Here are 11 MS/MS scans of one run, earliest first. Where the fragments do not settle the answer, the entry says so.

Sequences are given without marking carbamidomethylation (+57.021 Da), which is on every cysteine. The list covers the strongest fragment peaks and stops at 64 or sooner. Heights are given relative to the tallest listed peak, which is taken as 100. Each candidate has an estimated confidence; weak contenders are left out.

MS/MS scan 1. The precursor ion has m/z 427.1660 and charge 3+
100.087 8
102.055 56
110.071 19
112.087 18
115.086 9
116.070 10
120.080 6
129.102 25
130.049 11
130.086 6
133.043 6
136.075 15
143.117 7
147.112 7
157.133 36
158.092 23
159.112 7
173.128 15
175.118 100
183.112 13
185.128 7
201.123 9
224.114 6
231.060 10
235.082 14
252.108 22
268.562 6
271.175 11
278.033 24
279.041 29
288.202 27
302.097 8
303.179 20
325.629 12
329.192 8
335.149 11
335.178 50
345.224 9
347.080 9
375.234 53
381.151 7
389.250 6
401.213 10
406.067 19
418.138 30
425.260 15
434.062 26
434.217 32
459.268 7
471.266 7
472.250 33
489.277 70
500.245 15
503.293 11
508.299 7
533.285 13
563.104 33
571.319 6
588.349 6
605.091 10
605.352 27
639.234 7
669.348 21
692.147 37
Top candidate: NHEEEVNSLR plus an iron(III) ion in place of three protons (+52.911 Da), site not determined
Est. probability: 90%
Protein match: Keratin, type I cuticular Ha5 (Krt35, Q497I4)
What each peak is:
imm(E) 102.055
imm(H) 110.071
imm(R-NH3) 112.087
y1-NH3 158.092
internal-SL-CO 173.128
y1 175.118
internal-SL-H2O 183.112
internal-SL 201.123
a2 224.114
b2-NH3 235.082
b2 252.108
y2-NH3 271.175
y2 288.202
y3 375.234
a3 406.067
b3 434.062
y4-H2O 471.266
y4-NH3 472.250
y4 489.277
b4 563.104
y5-NH3 571.319
y5 588.349
b5 692.147

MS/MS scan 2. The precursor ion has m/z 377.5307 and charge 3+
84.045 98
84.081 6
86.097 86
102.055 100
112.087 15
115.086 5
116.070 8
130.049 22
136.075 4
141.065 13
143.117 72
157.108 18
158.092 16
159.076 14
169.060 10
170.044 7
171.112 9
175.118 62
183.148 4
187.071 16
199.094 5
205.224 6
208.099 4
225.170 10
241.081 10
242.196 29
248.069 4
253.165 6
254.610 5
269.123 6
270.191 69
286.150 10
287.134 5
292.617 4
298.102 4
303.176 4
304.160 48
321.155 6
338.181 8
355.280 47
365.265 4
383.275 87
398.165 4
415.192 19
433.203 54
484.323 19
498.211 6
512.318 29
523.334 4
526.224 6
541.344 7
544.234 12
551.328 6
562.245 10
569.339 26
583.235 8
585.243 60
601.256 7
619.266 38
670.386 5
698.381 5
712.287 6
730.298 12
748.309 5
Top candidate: RLLEGEEQ[+0.9840]R
Est. probability: 99%
Formula: C46H79N15O18; Precursor mass error: -2.2 ppm
What each peak is:
imm(E-H2O) 84.045
imm(L/I) 86.097
imm(E) 102.055
imm(R-NH3) 112.087
y1-H2O 157.108
y1-NH3 158.092
internal-EG-CO 159.076
internal-EG-H2O 169.060
y1 175.118
internal-EG 187.071
y3-H2O²⁺ 208.099
a2 242.196
b2-NH3 253.165
b2 270.191
y2-H2O 286.150
y2-NH3 287.134
y2 304.160
a3 355.280
b3-H2O 365.265
b3 383.275
y3-H2O 415.192
y3 433.203
a4 484.323
b4 512.318
a5 541.344
y4-H2O 544.234
b5-H2O 551.328
y4 562.245
b5 569.339
y5-H2O 601.256
y5 619.266
a6 670.386
b6 698.381
y6-H2O 730.298
y6 748.309

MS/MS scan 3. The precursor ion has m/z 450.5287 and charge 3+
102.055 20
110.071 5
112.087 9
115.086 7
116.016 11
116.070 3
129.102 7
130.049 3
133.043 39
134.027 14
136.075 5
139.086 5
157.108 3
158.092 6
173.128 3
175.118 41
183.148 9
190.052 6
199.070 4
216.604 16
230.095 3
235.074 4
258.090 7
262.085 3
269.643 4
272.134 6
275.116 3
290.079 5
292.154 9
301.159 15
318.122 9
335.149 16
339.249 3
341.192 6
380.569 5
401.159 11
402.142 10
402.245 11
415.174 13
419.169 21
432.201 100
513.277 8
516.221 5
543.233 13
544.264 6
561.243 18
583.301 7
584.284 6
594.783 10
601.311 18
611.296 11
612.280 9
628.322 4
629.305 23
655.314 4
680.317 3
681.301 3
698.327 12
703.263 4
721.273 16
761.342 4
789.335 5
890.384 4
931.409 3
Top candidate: CTR[+0.9840]PICEPCR
Est. probability: 80%
What each peak is:
imm(E) 102.055
imm(R-NH3) 112.087
a1 133.043
y1-H2O 157.108
y1-NH3 158.092
y1 175.118
y3²⁺ 216.604
internal-PC-CO 230.095
internal-PC 258.090
b2 262.085
internal-CE 290.079
y2-NH3 318.122
y2 335.149
b3-H2O 401.159
b3-NH3 402.142
y3-NH3 415.174
b3 419.169
y3 432.201
b4 516.221
y4-H2O 543.233
y4 561.243
a5 601.311
b5-H2O 611.296
b5-NH3 612.280
b5 629.305
y5-H2O 703.263
y5 721.273
a6 761.342
b6 789.335
y7 931.409

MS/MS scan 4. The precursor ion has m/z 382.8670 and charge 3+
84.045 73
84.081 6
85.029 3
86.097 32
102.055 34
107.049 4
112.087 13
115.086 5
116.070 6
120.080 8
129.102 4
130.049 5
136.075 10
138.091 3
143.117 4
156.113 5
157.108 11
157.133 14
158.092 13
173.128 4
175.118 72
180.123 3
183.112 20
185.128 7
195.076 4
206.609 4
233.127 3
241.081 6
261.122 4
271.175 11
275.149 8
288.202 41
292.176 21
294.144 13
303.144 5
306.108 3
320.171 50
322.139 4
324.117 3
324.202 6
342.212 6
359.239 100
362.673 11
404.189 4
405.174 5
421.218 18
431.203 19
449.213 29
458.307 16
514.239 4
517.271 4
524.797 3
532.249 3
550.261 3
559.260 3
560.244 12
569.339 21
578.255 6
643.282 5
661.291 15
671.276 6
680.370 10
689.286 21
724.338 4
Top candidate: RYEEE[-18.0106]VALR
Est. probability: 75%
Other candidates: RYEE[-18.0106]EVALR - 15%
Localization is not certain.
What each peak is, taking the likeliest candidate:
imm(E-H2O) 84.045
imm(L/I) 86.097
imm(E) 102.055
imm(R-NH3) 112.087
imm(Y) 136.075
y1-H2O 157.108
internal-AL-CO 157.133
y1-NH3 158.092
y1 175.118
y3²⁺ 180.123
internal-AL 185.128
internal-EE[-18.0106] 241.081
y2-NH3 271.175
y2 288.202
a2 292.176
b2-NH3 303.144
b2 320.171
y3-NH3 342.212
y3 359.239
a3 421.218
b3-H2O 431.203
b3 449.213
y4 458.307
a4 550.261
b4-H2O 560.244
y5 569.339
b4 578.255
a5 661.291
b5-H2O 671.276
y6-H2O 680.370
b5 689.286

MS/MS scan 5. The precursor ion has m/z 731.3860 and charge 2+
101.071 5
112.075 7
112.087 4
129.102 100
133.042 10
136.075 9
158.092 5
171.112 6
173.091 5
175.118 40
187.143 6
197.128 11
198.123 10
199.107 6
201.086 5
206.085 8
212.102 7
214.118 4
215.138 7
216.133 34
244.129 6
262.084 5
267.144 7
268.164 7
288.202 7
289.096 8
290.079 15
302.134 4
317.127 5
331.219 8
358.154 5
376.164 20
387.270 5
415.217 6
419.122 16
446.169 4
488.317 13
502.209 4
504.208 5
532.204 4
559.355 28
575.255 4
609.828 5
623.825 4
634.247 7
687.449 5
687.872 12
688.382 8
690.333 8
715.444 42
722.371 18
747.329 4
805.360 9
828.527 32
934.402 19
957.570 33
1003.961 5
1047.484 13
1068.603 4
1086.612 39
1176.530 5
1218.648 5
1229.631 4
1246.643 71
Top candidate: SKCEEIK[+27.9949]ATVIR
Est. probability: 90%
Formula: C61H108N18O21S; Precursor mass error: -5.7 ppm
What each peak is:
imm(R-NH3) 112.087
imm(C(cam)) 133.042
y1-NH3 158.092
internal-AT 173.091
y1 175.118
b2-H2O 198.123
b2-NH3 199.107
b2 216.133
internal-CE-CO 262.084
y2 288.202
internal-CE 290.079
b3-H2O 358.154
b3 376.164
y3 387.270
internal-CEE 419.122
y4 488.317
internal-CEEI 532.204
y5 559.355
y10²⁺ 623.825
b5 634.247
y11²⁺ 687.872
y6 715.444
b6 747.329
y7 828.527
y8 957.570
y9-H2O 1068.603
y9 1086.612
y10 1246.643

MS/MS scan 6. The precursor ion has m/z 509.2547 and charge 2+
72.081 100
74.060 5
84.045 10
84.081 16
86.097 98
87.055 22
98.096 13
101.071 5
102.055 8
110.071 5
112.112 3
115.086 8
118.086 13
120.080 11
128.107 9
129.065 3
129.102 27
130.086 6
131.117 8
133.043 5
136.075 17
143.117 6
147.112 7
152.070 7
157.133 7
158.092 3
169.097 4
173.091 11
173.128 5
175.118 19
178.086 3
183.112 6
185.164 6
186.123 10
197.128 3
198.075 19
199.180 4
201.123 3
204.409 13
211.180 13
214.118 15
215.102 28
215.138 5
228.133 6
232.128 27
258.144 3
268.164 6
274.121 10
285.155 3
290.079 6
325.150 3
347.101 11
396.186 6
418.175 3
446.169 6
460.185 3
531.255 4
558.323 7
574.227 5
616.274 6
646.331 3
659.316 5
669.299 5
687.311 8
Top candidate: LCEGVGAVNV
Est. probability: 99%
Formula: C42H72N12O15S; Precursor mass error: -1.2 ppm
What each peak is:
imm(V) 72.081
imm(E-H2O) 84.045
imm(L/I) 86.097
imm(N) 87.055
internal-GA-CO 101.071
imm(E) 102.055
y1 118.086
internal-GA 129.065
imm(C(cam)) 133.043
y2-H2O 214.118
y2-NH3 215.102
internal-VGA 228.133
y2 232.128
b2 274.121
internal-AVN 285.155
internal-CE 290.079
internal-CEG 347.101
internal-CEGV 446.169
b4 460.185
y6 558.323
b6 616.274
a7 659.316
b7-H2O 669.299
b7 687.311

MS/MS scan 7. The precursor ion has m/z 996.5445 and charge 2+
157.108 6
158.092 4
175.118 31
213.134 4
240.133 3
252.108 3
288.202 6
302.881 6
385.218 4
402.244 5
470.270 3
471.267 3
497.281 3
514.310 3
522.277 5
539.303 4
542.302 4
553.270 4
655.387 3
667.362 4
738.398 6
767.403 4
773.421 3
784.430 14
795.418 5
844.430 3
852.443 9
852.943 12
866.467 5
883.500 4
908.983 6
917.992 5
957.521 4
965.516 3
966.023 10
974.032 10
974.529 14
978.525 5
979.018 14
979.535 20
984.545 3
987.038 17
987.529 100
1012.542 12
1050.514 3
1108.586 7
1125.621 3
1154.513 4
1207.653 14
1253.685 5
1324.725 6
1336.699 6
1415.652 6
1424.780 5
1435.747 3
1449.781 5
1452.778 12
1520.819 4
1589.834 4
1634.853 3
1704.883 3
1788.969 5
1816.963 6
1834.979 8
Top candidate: RTVNALEVELQAQHNLR at M+1
Est. probability: 99%
Formula: C84H143N29O27
What each peak is:
y1-H2O 157.108
y1-NH3 158.092
y1 175.118
internal-HN 252.108
y2 288.202
y3-NH3 385.218
y3 402.244
b4 471.267
a5 514.310
y4-NH3 522.277
y4 539.303
b5 542.302
b6 655.387
y5 667.362
y6 738.398
b7-NH3 767.403
b7 784.430
b14²⁺ 795.418
b15²⁺ 852.443
b15²⁺+i 852.943
y7 866.467
b8 883.500
b16²⁺ 908.983
y16²⁺ 917.992
y8 979.535
a9 984.545
precursor-H2O²⁺ 987.038
precursor-NH3²⁺ 987.529
b9 1012.542
y9 1108.586
b10 1125.621
y10 1207.653
b11 1253.685
b12 1324.725
y11 1336.699
a13 1424.780
b13-NH3 1435.747
y12 1449.781
b13 1452.778
y13 1520.819
b14 1589.834
y14 1634.853
a16 1788.969
b16 1816.963
y16 1834.979

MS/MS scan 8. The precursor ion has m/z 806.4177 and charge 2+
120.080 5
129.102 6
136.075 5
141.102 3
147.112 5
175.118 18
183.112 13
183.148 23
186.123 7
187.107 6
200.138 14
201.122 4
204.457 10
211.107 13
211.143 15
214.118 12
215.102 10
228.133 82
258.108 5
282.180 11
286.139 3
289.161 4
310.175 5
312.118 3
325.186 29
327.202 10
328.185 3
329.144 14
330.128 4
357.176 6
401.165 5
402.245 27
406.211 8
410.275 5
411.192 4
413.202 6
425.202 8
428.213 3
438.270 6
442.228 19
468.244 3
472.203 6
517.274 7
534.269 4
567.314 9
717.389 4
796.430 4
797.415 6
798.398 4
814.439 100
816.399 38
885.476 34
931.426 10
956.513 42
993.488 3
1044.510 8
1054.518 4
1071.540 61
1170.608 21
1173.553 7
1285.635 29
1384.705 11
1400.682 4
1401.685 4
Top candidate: LNVDVDAAPTVDLNR
Est. probability: 75%
What each peak is:
y1 175.118
internal-TV-H2O 183.112
internal-NV-CO 186.123
internal-VD-CO 187.107
a2 200.138
internal-TV 201.122
b2-NH3 211.107
internal-NV 214.118
internal-VD 215.102
b2 228.133
internal-DAA 258.108
internal-VDA 286.139
y2 289.161
b3-NH3 310.175
b3 327.202
internal-VDL 328.185
internal-NVD 329.144
internal-DVD 330.128
internal-VDAA 357.176
internal-DVDA 401.165
y3 402.245
internal-PTVD 413.202
b4-NH3 425.202
internal-NVDV 428.213
b4 442.228
y4 517.274
y6 717.389
y7-H2O 796.430
precursor-H2O²⁺ 797.415
b8 798.398
y7 814.439
y8 885.476
y9 956.513
y10-NH3 1054.518
y10 1071.540
y11 1170.608
y12 1285.635
y13 1384.705

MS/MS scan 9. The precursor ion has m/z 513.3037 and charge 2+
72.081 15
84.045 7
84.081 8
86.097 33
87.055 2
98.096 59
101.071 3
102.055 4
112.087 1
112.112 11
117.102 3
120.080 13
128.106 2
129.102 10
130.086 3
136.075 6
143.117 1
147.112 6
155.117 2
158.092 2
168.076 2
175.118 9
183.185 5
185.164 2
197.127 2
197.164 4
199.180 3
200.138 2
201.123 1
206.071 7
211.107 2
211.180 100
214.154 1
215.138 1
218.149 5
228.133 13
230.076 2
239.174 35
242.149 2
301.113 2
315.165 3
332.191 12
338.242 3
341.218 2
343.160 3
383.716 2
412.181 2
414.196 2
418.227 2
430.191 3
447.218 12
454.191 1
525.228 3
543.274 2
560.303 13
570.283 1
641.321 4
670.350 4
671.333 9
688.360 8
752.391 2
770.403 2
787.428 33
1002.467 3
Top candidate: [+26.0157]-LVVQIDNAK
Est. probability: 85%
Precursor mass error: +1.1 ppm
What each peak is:
imm(V) 72.081
imm(Q-NH3) 84.045
imm(K-NH3) 84.081
imm(L/I) 86.097
imm(N) 87.055
imm(Q) 101.071
a1 112.112
y1-H2O 129.102
y1-NH3 130.086
y1 147.112
y2-H2O 200.138
y2-NH3 201.123
a2 211.180
internal-QI-CO 214.154
y2 218.149
internal-VQ 228.133
internal-DN 230.076
b2 239.174
internal-QI 242.149
internal-DNA 301.113
y3-NH3 315.165
y3 332.191
b3 338.242
internal-VQI 341.218
internal-IDN 343.160
internal-IDNA 414.196
y4-NH3 430.191
y4 447.218
y5-NH3 543.274
y5 560.303
y6-H2O 670.350
y6-NH3 671.333
y6 688.360
y7-NH3 770.403
y7 787.428

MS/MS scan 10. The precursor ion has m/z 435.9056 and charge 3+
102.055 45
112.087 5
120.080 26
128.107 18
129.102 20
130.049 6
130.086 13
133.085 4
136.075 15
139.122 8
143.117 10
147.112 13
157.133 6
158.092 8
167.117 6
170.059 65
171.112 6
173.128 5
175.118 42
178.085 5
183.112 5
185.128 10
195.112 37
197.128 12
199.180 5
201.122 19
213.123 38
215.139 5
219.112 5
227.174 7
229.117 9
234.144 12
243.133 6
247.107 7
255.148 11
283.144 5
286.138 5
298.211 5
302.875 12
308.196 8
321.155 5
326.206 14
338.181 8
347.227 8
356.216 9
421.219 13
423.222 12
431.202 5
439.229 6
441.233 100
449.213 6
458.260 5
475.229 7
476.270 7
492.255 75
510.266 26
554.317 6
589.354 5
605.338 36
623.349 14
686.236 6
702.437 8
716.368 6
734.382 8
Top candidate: [+27.9949]-LALDIEIATYR
Est. probability: 45%
Other candidates: [+27.9949]-LALDLEIATYR - 45%
Leucine and isoleucine cannot be told apart here.
What each peak is, taking the likeliest candidate:
imm(E) 102.055
imm(R-NH3) 112.087
imm(Y) 136.075
y1-NH3 158.092
y1 175.118
a2 185.128
b2-H2O 195.112
internal-LD-CO 201.122
b2 213.123
internal-IE-CO 215.139
internal-LD 229.117
internal-IE 243.133
a3 298.211
b3-H2O 308.196
y2-NH3 321.155
b3 326.206
y2 338.181
internal-IEI 356.216
y3-H2O 421.219
b4-H2O 423.222
y3 439.229
b4 441.233
y4-H2O 492.255
y4 510.266
b5 554.317
y5-H2O 605.338
y5 623.349
y6-H2O 734.382

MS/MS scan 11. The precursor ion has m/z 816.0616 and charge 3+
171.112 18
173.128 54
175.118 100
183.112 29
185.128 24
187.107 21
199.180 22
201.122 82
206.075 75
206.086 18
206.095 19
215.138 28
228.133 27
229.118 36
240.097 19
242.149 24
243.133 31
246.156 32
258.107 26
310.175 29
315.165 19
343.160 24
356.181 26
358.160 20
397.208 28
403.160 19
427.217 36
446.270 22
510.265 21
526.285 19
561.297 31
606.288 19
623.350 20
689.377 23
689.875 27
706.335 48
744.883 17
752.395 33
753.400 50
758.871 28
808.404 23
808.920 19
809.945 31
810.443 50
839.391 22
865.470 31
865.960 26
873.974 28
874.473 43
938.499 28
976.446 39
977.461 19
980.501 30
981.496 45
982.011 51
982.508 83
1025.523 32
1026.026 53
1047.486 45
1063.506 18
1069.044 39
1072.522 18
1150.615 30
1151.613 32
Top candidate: Q[+0.9840]YQEVMNCKLGLDIEIATYR at M+1
Est. probability: 45%
Other candidates: QYQEVMN[+0.9840]CKLGLDIEIATYR at M+1 - 30%; QYQ[+0.9840]EVMNCKLGLDIEIATYR at M+1 - 10%
Protein match: Keratin, type II cuticular Hb2 (Krt82, Q99M74)
What each peak is, taking the likeliest candidate:
y1 175.118
b3-H2O 403.160
y4 510.265
y5 623.350
y6 752.395
y6+i 753.400
y7 865.470
y8 980.501
y8+i 981.496
y10 1150.615
y10+i 1151.613

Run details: Species of origin: Mus musculus. Sample details: genotype: wild type; treatment: anti-MCCA antibody pull-down. The digesting enzyme was trypsin. Instrument used: Q Exactive. Fragmentation used: HCD.